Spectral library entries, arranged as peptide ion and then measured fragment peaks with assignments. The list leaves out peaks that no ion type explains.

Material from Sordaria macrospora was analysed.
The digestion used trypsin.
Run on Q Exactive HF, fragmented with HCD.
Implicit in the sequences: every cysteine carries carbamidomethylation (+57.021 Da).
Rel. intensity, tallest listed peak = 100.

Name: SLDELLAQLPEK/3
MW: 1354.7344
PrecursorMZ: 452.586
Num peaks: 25
101.072 5 imm(Q)
129.102 5 y1-18
130.087 9 y1-17
147.113 20 y1
173.129 72 a2
199.108 11 internal-PE-28
200.102 10 internal-AQ
201.125 18 b2
217.082 18 internal-DE-28
227.104 30 internal-PE
243.134 6 internal-EL
245.079 42 internal-DE
258.145 10 y2-18
276.157 9 y2
316.151 26 b3
358.161 20 internal-LDE
373.208 100 y3
417.199 6 a4
427.185 8 b4-18
445.194 19 b4
486.293 29 y4
558.279 4 b5
597.327 9 y5-17
685.384 21 y6
798.470 7 y7
How sure: secure

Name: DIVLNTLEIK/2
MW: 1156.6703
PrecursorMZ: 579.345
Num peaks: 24
84.082 2 imm(K-17)
86.097 23 imm(L/I)
129.102 2 y1-18
147.113 3 y1
185.164 12 internal-IV-28
201.124 100 a2
213.161 2 internal-IV
215.138 2 internal-TL
228.134 2 internal-LN
229.119 41 b2
243.135 2 internal-LE
260.197 7 y2
311.171 2 internal-LNT-18
328.187 7 b3
329.182 8 internal-LNT
344.182 3 internal-TLE
371.227 3 y3-18
389.238 3 y3
458.225 9 internal-NTLE
502.324 3 y4
603.373 3 y5
717.413 17 y6
830.499 14 y7
929.578 11 y8
How sure: secure

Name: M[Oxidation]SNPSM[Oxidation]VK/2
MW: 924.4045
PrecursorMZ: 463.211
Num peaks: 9
147.113 18 y1
171.076 15 b2-64
207.080 23 a2
217.064 11 b2-18
235.075 81 b2
285.119 14 b3-64
393.221 14 y3
480.250 16 y4
577.300 100 y5
How sure: secure